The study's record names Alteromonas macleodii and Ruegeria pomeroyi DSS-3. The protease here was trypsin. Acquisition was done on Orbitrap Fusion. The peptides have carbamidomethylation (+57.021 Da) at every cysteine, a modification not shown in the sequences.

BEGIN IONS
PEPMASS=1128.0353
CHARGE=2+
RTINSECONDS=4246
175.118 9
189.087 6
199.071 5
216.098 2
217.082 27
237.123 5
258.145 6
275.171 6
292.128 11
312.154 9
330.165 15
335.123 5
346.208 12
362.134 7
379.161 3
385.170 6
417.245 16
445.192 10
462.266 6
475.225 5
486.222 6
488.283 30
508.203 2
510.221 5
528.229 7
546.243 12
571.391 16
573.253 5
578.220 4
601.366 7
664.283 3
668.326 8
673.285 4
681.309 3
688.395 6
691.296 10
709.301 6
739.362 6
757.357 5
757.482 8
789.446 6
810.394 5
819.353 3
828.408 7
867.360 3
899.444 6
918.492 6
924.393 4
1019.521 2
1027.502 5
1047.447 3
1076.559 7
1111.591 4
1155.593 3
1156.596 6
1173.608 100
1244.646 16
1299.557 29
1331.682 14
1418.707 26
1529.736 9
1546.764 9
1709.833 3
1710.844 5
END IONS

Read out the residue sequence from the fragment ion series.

The precursor, m/z 1128.0353 with charge state 2+, has neutral mass 2254.056 Da.

With water plus a proton (19.018) as the starting point, the y ladder from the C-terminus reads:
y2 275.171: +256.153 = a gap, perhaps K + Q
y3 346.208: +71.037 = A
y4 417.245: +71.037 = A
y5 488.283: +71.038 = A
y6 601.366: +113.083 = L/I
y7 688.395: +87.029 = S
y8 789.446: +101.051 = T
y9 918.492: +129.046 = E
y11 1076.559: +158.067 = a gap, perhaps A + S, or G + T
y12 1173.608: +97.049 = P
y13 1244.646: +71.038 = A
y14 1331.682: +87.036 = S
y15 1418.707: +87.025 = S
y16 1546.764: +128.057 = Q
y17 1709.833: +163.069 = Y
Gap from the last y ion to MH+: 545.23 = an unread stretch

b series | from N-terminus | start H+ (1.007):
b2 217.082: +216.075 = a gap, perhaps D + T, or E + S
b3 330.165: +113.083 = L/I
b4 445.192: +115.027 = D
b5 546.243: +101.051 = T
b6 709.301: +163.058 = Y
b8 924.393: +215.092 = a gap, perhaps N + T, or Q + S

Reading, N- to C-terminus: [gap 216.075]LDTYQSSAP[gap 158.067]ETSLAAA[gap 256.153] (unresolved stretches are given as masses). Mass does not tell L from I, so L stands for either.

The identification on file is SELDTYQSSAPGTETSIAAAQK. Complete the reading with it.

- SE: calculated 216.075, observed 216.075
- GT: calculated 158.069, observed 158.067
- QK: calculated 256.154, observed 256.153
Whole peptide: calculated 2254.060 Da, measured 2254.056.

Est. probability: 0.99
Peak identities:
- 189.087: a2
- 199.071: b2-H2O
- 216.098: internal QS
- 217.082: b2
- 258.145: y2-NH3
- 275.171: y2
- 292.128: internal YQ
- 312.154: b3-H2O
- 330.165: b3
- 346.208: y3
- 379.161: internal YQS
- 385.170: internal PGTE
- 417.245: y4
- 445.192: b4
- 486.222: internal PGTET
- 488.283: y5
- 508.203: internal DTYQ
- 528.229: b5-H2O
- 546.243: b5
- 573.253: internal PGTETS
- 601.366: y6
- 681.309: a6
- 688.395: y7
- 691.296: b6-H2O
- 709.301: b6
- 789.446: y8
- 819.353: b7-H2O
- 918.492: y9
- 924.393: b8
- 1076.559: y11
- 1155.593: y12-H2O
- 1173.608: y12
- 1244.646: y13
- 1331.682: y14
- 1418.707: y15
- 1529.736: y16-NH3
- 1546.764: y16
- 1709.833: y17